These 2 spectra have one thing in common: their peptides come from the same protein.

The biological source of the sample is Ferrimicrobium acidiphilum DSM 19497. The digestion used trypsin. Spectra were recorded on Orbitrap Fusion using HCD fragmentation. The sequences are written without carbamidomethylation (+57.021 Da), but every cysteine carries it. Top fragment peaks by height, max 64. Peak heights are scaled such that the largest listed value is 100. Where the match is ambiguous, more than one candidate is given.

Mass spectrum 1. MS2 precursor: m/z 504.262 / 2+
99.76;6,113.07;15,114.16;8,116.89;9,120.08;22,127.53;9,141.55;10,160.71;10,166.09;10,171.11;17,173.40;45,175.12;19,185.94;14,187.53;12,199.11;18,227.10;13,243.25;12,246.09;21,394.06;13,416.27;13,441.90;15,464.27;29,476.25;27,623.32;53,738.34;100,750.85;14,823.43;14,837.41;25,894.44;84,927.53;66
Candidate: LGVDFSVDR
Match confidence: near certain
Peak labels:
- Imm-F, 120.08
- b2, 171.11
- y1, 175.12
- y4, 476.25
- y5, 623.32
- y6, 738.34
- y7, 837.41
- y8, 894.44

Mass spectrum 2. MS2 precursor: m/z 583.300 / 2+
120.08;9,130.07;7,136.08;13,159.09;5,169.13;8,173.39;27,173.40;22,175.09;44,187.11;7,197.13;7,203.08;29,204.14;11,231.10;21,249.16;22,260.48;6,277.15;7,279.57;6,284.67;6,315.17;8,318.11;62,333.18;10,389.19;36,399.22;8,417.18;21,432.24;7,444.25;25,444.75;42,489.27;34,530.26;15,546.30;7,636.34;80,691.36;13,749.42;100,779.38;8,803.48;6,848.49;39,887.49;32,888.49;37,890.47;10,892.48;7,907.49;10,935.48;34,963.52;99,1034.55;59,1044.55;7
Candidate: MADVLFGVEGK
Match confidence: near certain
Peak labels:
- Imm-F, 120.08
- a2, 175.09
- y2-NH3, 187.11
- b2, 203.08
- y2, 204.14
- y3-H2O, 315.17
- b3, 318.11
- y3, 333.18
- a4, 389.19
- int ADVL, 399.22
- b4, 417.18
- y4, 432.24
- y5, 489.27
- b5, 530.26
- y6, 636.34
- y7, 749.42
- y8, 848.49
- y9, 963.52
- y10, 1034.55

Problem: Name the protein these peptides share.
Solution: Proline--tRNA ligase (proS, A0A0D8FWE4).

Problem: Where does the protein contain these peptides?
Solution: MADVLFGVEGK (89-99), LGVDFSVDR (366-374).

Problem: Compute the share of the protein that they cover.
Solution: Together they cover 20 out of 572 residues (3%).